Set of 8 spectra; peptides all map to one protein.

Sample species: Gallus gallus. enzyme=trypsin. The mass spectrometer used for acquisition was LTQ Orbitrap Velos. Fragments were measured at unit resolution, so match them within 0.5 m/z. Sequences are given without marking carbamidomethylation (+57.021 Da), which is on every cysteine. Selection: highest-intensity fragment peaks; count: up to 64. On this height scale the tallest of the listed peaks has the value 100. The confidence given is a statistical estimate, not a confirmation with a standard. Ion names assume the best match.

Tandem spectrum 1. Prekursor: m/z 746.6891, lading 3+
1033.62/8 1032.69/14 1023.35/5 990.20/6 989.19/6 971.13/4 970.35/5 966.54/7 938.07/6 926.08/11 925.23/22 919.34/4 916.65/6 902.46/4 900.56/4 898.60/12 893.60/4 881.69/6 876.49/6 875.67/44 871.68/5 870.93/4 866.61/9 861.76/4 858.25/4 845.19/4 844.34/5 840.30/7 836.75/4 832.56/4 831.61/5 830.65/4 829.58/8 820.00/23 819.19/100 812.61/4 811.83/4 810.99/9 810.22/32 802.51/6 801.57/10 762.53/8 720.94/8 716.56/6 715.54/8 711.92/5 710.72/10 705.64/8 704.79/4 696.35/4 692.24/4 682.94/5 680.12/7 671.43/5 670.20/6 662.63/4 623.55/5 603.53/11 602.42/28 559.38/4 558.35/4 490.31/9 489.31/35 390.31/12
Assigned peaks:
390.31,y3 +QSR
489.31,y4 +V
602.42,y5 +I
715.54,y6 +L
829.58,y7 +N
900.56,y8 +A
710.72,y13(2+)
558.35,b5
966.54,b8 +TCF
819.19,b15(2+)
875.67,b16(2+) +I
925.23,b17(2+) +V
1032.69,b19(2+) +QS
810.22,b15-H2O(2+)
866.61,b16-H2O(2+)
490.31,y4 iso1
603.53,y5 iso1
830.65,y7 iso1
Assignment: QSDINTCFGEEGANLIVQSR
Match probability: 99%
Alternative assignments: none found

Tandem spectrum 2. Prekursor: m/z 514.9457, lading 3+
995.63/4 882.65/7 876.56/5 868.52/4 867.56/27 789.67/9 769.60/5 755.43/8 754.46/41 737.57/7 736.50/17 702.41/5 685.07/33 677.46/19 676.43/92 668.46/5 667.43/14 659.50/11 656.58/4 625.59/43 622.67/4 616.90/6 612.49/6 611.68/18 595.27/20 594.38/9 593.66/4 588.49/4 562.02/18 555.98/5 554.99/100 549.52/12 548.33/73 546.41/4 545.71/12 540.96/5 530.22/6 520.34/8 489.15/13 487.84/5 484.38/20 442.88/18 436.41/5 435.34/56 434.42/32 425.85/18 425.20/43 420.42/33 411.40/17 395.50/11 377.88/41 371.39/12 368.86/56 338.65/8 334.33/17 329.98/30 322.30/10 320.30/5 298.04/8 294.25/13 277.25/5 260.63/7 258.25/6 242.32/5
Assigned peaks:
322.30,y2 +M[Oxidation]R
435.34,y3 +I
548.33,y4 +L
676.43,y5 +Q
789.67,y6 +I
395.50,y6(2+)
876.56,y7 +S
625.59,y10(2+) +PEF
294.25,b2 +RH
520.34,b4 +PE
667.43,b5 +F
334.33,b5(2+)
754.46,b6 +S
377.88,b6(2+)
867.56,b7 +I
434.42,b7(2+)
995.63,b8 +Q
554.99,b9(2+) +L
611.68,b10(2+) +I
685.07,b11(2+) +M[Oxidation]
659.50,y5-NH3
277.25,b2-NH3
368.86,b6-H2O(2+)
436.41,y3 iso1
549.52,y4 iso1
668.46,b5 iso1
677.46,y5 iso1
755.43,b6 iso1
868.52,b7 iso1
Assignment: RHPEFSIQLIM[Oxidation]R
Match probability: 99%
Alternative assignments: none found

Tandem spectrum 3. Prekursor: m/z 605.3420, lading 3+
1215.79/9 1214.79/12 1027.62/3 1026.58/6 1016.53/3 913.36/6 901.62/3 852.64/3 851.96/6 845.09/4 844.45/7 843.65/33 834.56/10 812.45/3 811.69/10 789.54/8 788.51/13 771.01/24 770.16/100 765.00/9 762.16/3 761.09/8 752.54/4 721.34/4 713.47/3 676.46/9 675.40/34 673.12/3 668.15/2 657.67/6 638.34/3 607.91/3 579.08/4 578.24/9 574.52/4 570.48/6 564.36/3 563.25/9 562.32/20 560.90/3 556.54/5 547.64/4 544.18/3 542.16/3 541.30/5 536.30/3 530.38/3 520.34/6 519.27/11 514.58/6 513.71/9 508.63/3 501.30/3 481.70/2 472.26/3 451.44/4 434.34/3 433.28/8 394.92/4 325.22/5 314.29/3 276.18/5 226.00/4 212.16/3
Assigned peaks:
433.28,y4
562.32,y5 +E
675.40,y6 +L
788.51,y7 +L
901.62,y8 +L
451.44,y8(2+)
1016.53,y9 +D
1214.79,y11 +PT
607.91,y11(2+)
721.34,y13(2+) +QV
770.16,y14(2+) +P
843.65,y15(2+) +M[Oxidation]
276.18,b2 +KM[Oxidation]
501.30,b4 +PQ
913.36,b8
1026.58,b9 +L
570.48,b10(2+) +L
761.09,y14-H2O(2+)
513.71,b9(2+) or y14(3+)
834.56,b15(2+) or y15-H2O(2+)
434.34,y4 iso1
563.25,y5 iso1
676.46,y6 iso1
789.54,y7 iso1
1027.62,b9 iso1
1215.79,y11 iso1
Assignment: KM[Oxidation]PQVPTDLLLETGKK
Match probability: 99%
Alternative assignments: none found

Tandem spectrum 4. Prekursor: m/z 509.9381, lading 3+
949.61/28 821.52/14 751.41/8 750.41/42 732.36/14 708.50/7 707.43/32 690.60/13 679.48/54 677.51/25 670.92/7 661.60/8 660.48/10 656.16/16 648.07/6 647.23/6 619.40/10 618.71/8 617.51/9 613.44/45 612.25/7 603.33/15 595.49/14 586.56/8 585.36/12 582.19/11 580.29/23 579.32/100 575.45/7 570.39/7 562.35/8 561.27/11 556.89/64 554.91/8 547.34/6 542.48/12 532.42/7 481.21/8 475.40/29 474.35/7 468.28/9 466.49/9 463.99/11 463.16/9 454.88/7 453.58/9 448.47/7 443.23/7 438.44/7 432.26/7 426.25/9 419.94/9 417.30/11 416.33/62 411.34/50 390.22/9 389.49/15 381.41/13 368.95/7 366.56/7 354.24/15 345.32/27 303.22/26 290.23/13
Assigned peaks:
303.22,y2 +QR
416.33,y3 +L
579.32,y4 +Y
290.23,y4(2+)
707.43,y5 +Q
354.24,y5(2+)
570.39,y9(2+)
679.48,y11(2+) +AM[Oxidation]
603.33,b6
750.41,b7 +F
821.52,b8 +A
411.34,b8(2+)
949.61,b9 +Q
475.40,b9(2+)
556.89,b10(2+) +Y
613.44,b11(2+) +L
677.51,b12(2+) +Q
585.36,b6-H2O
466.49,b9-H2O(2+)
474.35,a5
417.30,y3 iso1
580.29,y4 iso1
708.50,y5 iso1
751.41,b7 iso1
Assignment: AVAM[Oxidation]ITFAQYLQR
Match probability: 99%
Alternative assignments: none found

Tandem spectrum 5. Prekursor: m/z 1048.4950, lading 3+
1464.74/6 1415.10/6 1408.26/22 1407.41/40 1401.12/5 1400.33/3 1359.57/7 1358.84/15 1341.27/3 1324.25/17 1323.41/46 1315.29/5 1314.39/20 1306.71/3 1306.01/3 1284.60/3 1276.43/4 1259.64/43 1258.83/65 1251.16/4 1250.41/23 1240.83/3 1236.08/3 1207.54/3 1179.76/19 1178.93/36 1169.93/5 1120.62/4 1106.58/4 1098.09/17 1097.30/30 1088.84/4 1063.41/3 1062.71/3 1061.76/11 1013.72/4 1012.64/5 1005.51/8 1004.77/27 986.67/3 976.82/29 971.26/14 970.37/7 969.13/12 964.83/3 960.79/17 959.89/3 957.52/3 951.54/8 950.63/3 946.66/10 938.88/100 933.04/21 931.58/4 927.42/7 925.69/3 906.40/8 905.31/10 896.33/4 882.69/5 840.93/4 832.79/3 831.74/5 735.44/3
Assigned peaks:
946.66,y8
905.31,y15(2+)
969.13,y16(2+) +Q
1004.77,y17(2+) +A
1061.76,y18(2+) +N
1097.30,y19(2+) +A
1178.93,y20(2+) +Y
1258.83,y21(2+) +C
1323.41,y22(2+) +E
1358.84,y23(2+) +A
1407.41,y24(2+) +P
938.88,y24(3+)
976.82,y25(3+) +N
951.54,b8
1207.54,b11 +ANA
1464.74,b13 +QE
1400.33,b24(2+)
1314.39,y22-H2O(2+)
1005.51,b9-NH3
Assignment: TDNPAECYANAQEQLNQHIKETQDVVK
Match probability: 99%
Alternative assignments: none found

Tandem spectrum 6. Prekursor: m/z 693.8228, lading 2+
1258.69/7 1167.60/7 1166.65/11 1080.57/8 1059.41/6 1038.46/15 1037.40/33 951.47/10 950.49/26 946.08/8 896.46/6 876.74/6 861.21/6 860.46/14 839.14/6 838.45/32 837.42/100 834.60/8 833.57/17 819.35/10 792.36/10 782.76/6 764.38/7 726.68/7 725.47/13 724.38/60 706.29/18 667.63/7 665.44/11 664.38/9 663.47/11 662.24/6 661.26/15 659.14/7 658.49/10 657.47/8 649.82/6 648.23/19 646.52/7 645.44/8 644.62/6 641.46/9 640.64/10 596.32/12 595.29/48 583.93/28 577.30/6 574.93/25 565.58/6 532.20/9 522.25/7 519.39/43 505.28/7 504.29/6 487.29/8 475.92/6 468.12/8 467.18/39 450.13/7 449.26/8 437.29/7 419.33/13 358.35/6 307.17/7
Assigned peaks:
307.17,y2 +CK
467.18,y3 +C
595.29,y4 +K
724.38,y5 +E
837.42,y6 +L
419.33,y6(2+)
950.49,y7 +L
475.92,y7(2+)
1037.40,y8 +S
519.39,y8(2+)
1166.65,y9 +E
583.93,y9(2+)
665.44,y10(2+) +Y
437.29,b4
663.47,b6 +LL
792.36,b7 +E
1080.57,b9 +KC
449.26,y3-H2O
577.30,y4-H2O
706.29,y5-H2O
819.35,y6-H2O
574.93,y9-H2O(2+)
532.20,b5-H2O
645.44,b6-H2O
522.25,a5
764.38,a7
468.12,y3 iso1
596.32,y4 iso1
725.47,y5 iso1
838.45,y6 iso1
951.47,y7 iso1
1038.46,y8 iso1
1167.60,y9 iso1
Assignment: GYESLLEKCCK
Match probability: 99%
Alternative assignments: none found

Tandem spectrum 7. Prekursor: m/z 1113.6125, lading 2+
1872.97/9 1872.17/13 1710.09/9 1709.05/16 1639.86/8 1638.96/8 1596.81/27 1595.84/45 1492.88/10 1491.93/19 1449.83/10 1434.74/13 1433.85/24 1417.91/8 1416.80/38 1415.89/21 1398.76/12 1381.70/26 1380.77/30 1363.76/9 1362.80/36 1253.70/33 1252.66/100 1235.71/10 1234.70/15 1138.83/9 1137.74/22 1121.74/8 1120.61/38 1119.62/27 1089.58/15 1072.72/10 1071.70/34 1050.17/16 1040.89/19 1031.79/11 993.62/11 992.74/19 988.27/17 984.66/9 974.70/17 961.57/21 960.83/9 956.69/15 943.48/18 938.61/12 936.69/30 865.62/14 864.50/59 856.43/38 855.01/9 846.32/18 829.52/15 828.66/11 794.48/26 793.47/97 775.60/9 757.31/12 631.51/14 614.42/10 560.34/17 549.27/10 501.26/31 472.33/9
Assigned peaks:
549.27,y5
793.47,y7 +PF
864.50,y8 +A
1089.58,y10 +PK
1252.66,y11 +Y
1380.77,y12 +K
1595.84,y14 +SQ
1709.05,y15 +L
855.01,y15(2+)
1872.17,y16 +Y
936.69,y16(2+)
631.51,b5
974.70,b8 +SQK
1137.74,b9 +Y
1234.70,b10 +P
1362.80,b11 +K
1433.85,b12 +A
501.26,b4-NH3
614.42,b5-NH3
829.52,b7-NH3
956.69,b8-H2O
1119.62,b9-H2O
1120.61,b9-NH3
1415.89,b12-H2O
1416.80,b12-NH3
794.48,y7 iso1
865.62,y8 iso1
1121.74,b9-NH3 iso1
1138.83,b9 iso1
1253.70,y11 iso1
1381.70,y12 iso1
1417.91,b12-NH3 iso1
1434.74,b12 iso1
1596.81,y14 iso1
1710.09,y15 iso1
1872.97,y16 iso1
Assignment: QLIYLSQKYPKAPFSEVSK
Match probability: 99%
Alternative assignments: none found

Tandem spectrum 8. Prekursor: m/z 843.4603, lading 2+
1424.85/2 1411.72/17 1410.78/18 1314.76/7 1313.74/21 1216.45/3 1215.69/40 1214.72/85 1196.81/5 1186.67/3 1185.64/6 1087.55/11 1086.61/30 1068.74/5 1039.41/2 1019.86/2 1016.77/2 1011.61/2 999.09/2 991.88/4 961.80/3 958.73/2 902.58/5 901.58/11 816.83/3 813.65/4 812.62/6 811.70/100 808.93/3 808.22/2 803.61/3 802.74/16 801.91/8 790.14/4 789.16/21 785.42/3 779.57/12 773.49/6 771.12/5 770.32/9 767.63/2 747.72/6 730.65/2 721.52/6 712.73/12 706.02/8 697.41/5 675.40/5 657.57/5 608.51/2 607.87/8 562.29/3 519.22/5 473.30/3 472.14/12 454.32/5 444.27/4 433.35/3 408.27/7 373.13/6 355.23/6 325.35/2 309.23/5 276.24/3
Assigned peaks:
433.35,y4
562.29,y5 +E
675.40,y6 +L
901.58,y8 +LL
1214.72,y11 +PTD
607.87,y11(2+)
1313.74,y12 +V
721.52,y13(2+) +Q
373.13,b3 +M[Oxidation]PQ
472.14,b4 +V
785.42,b7 +PTD
1011.61,b9 +LL
1411.72,b13
1424.85,y13-NH3
355.23,b3-H2O
454.32,b4-H2O
444.27,a4
770.32,b14(2+) or y14(2+)
473.30,b4 iso1
902.58,y8 iso1
1215.69,y11 iso1
1314.76,y12 iso1
Assignment: M[Oxidation]PQVPTDLLLETGKK
Match probability: 99%
Alternative assignments: none found

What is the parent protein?
Albumin (ALB, P19121).

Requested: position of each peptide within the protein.
AVAMITFAQYLQR (48-60), QLIYLSQKYPKAPFSEVSK (243-261), RHPEFSIQLIMR (365-376), GYESLLEKCCK (380-390), TDNPAECYANAQEQLNQHIKETQDVVK (391-417), KMPQVPTDLLLETGKK (442-457), MPQVPTDLLLETGKK (443-457), QSDINTCFGEEGANLIVQSR (589-608).

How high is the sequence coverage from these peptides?
The protein has 615 residues and they cover 118 of them (19%).